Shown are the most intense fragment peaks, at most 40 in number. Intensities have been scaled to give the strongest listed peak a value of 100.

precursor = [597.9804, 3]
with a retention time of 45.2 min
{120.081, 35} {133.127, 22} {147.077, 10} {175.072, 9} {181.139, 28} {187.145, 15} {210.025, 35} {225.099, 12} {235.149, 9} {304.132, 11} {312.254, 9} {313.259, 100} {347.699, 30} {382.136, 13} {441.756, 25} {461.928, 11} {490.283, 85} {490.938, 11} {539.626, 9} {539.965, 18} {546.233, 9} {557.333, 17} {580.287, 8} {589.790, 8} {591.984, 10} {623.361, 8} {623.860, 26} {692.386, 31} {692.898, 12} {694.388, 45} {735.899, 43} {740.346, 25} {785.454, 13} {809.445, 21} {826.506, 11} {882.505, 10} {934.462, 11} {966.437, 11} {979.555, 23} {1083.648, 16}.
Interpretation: SSFSHYSGLK(+4.03)HEDK(+4.03)R(+6.02) (very high, 99%)
Chemical formula: C71[13C]6H108[2H]8N24O25 | Theoretical neutral mass: 1790.9247 Da | Bond coverage: 10 of 14 | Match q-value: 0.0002 | Source protein: SERPINE1 mRNA-binding protein 1 (SERBP1, Q8NC51) | Taxon: Homo sapiens | Measured neutral mass: 1790.919 Da
Assigned peaks: 313.259 y2; 694.388 y5; 735.899 y12^2+; 120.081 immonium F; 692.386 y11^2+; 347.699 y5^2+; 181.139 y1; 623.860 y10^2+; 740.346 b13^2+; 809.445 y13^2+; 539.965 y13^3+; 557.333 y4; 1083.648 y9; 382.136 internal HED; 225.099 internal SH; 304.132 b3-H2O; 490.938 y12^3+; 966.437 b9; 826.506 y6; 591.984 prec-H2O^3+; 147.077 a2; 546.233 b5; 175.072 b2

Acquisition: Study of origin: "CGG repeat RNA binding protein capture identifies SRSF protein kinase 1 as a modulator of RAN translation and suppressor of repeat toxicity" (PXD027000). Sample source (organism): Homo sapiens. Sample details: strain: HEK293T; material: cells; extract: FLAG pull-down of PP7-tagged RNA. Protease for the digest: trypsin. Mass spectrometer: Orbitrap Fusion. Fragmentation method: HCD.